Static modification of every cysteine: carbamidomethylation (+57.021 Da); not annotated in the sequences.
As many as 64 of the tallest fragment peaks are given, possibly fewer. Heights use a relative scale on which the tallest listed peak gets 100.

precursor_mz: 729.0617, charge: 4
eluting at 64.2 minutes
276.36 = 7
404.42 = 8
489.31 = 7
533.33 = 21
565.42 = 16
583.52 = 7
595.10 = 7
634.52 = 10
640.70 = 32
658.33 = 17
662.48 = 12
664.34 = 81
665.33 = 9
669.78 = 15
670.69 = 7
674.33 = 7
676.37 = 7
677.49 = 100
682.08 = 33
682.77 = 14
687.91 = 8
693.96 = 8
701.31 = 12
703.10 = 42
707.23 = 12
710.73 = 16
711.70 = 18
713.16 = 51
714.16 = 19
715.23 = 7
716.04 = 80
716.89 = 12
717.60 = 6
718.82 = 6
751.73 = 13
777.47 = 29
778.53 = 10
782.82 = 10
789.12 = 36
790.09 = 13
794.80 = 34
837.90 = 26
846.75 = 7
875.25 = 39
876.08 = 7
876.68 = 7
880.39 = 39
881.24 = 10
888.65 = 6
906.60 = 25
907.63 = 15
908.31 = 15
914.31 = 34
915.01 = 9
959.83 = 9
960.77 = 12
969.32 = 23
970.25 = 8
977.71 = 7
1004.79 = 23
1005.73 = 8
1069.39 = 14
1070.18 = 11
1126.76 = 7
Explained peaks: y2 at 276.36 | y3 at 404.42 | y4 at 533.33 | y5 at 662.48 | y6 at 777.47 | y7 at 906.60 | y8 at 977.71 | y8++ at 489.31 | y10++ at 583.52 | b9++ at 595.10 | b13++ at 789.12 | b14++ at 846.75 | b15++ at 875.25 | b17++ at 969.32 | b18++ at 1004.79 | b19++ at 1069.39 | b19+++ at 713.16 | b20++ at 1126.76 | b20+++ at 751.73 | b21+++ at 794.80 | b23+++ at 880.39 | y6 M+1 at 778.53 | y7 M+1 at 907.63
Best match: KREEEEEEEGSIMN(deam)GSTAEDEEQTR - possible, 40%
Measured neutral mass: 2912.218 Da

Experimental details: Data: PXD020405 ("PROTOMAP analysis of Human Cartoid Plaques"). Biological source: Homo sapiens. The study compares the proteome of ruptured (ulcerated) regions of human carotid atherosclerotic plaques with stable plaque tissue from the same specimens, using the PROTOMAP approach. The sample: material: carotid atherosclerotic plaque tissue; clinical group: carotid atherosclerosis; method: SDS-PAGE in-gel tryptic digest, label-free LC-MS/MS; fraction: gel band 6. The protein sample was treated with trypsin for digestion. Precursor fragmentation: CID. Fragment masses are of low resolution, good to about 0.5 m/z.